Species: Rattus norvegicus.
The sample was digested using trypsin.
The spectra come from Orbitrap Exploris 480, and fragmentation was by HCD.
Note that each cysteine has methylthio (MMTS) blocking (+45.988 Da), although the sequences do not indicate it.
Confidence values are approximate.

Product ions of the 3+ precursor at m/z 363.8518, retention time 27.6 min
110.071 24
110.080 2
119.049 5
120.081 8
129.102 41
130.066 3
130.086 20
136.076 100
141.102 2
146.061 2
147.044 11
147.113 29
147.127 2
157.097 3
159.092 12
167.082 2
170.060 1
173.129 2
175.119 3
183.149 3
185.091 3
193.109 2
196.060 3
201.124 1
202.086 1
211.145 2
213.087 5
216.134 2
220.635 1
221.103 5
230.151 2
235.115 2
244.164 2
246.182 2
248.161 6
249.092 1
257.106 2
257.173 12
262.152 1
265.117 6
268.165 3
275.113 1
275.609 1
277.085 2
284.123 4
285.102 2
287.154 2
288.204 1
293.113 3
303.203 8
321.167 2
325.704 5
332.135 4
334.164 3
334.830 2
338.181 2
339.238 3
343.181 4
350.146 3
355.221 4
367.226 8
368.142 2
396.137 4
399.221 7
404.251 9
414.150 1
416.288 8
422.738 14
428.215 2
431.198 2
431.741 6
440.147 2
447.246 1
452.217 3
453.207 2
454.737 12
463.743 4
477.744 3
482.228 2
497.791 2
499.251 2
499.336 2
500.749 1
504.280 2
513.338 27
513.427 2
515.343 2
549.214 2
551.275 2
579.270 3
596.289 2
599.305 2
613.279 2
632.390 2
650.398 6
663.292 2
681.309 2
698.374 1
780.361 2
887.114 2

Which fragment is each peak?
{"147.113": "y1", "246.182": "y2", "303.203": "y3", "416.288": "y4", "513.338": "y5", "257.173": "y5++", "650.398": "y6", "325.704": "y6++", "399.221": "y7++", "463.743": "y8++", "293.113": "b2", "440.147": "b3", "129.102": "y1-H2O", "130.086": "y1-NH3", "431.741": "y8-CH4SO++", "454.737": "y8-H2O++", "265.117": "a2", "157.097": "internal GV", "183.149": "internal PL-CO", "211.145": "internal PL", "249.092": "internal EM(ox)-CO", "257.106": "internal M(ox)H-CO", "268.165": "internal PLG", "277.085": "internal EM(ox)", "285.102": "internal M(ox)H", "110.071": "imm H", "136.076": "imm Y"}

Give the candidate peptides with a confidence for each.
1) YEM(ox)HPLGVK	0.99

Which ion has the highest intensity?
The peak at m/z 136.076 belongs to imm Y, i.e. the immonium ion of tyrosine.

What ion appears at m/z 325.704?
m/z 325.704 corresponds to y6++, i.e. the last 6 residues (HPLGVK), charge 2+.

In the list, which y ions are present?
y1, y2, y3, y4, y5, y6, y7 and y8.